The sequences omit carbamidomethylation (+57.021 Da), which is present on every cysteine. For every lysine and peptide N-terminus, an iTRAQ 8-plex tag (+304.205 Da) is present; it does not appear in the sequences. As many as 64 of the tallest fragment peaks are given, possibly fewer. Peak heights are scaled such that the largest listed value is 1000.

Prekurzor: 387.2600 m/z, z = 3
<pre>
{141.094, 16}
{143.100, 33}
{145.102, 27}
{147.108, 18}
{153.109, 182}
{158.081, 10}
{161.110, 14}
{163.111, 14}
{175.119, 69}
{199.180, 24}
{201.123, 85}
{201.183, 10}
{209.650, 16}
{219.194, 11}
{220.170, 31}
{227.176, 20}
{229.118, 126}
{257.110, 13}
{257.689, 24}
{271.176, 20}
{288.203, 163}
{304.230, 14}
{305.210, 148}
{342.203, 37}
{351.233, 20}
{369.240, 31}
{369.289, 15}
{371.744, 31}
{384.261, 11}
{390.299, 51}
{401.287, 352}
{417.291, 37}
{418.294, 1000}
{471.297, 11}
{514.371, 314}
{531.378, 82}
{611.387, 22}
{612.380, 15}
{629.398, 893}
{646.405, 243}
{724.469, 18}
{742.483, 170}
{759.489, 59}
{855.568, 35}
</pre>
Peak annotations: y1+ +R = 175.119; y2+ +L = 288.203; y3+ +L = 401.287; y4+ +L = 514.371; y4++ = 257.689; y5+ +D = 629.398; y6+ +L = 742.483; y6++ = 371.744; b1+ +I = 418.294; b2+ +L = 531.378; b3+ +D = 646.405; b4+ +L = 759.489; y2-NH3+ = 271.176; y3-NH3+ = 384.261; y5-H2O+ = 611.387; y6-H2O+ = 724.469; a1+ = 390.299; int(LL-CO) = 199.180; int(LD-CO) = 201.123; int(LL) = 227.176; int(LD) = 229.118; int(LDL) = 342.203; cleaved tag = 305.210
Peptide call: ILDLLLR
Probability correct: 0.85
Other candidates: LIDLLIR, probability 0.15
Leucine and isoleucine cannot be told apart here.
PTMs: only the fixed ones | Elemental formula: C47[13C]7H98N13[15N]O13 | Precursor mass error: -5.3 ppm | Explained intensity: 87% | Observed mass: 1158.758 Da

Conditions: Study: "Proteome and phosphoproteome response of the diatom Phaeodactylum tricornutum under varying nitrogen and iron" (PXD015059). The sample was prepared from Phaeodactylum tricornutum. Conditions of this sample: material: cells. The peptides result from digestion with trypsin. The peptides were measured on LTQ Orbitrap Velos.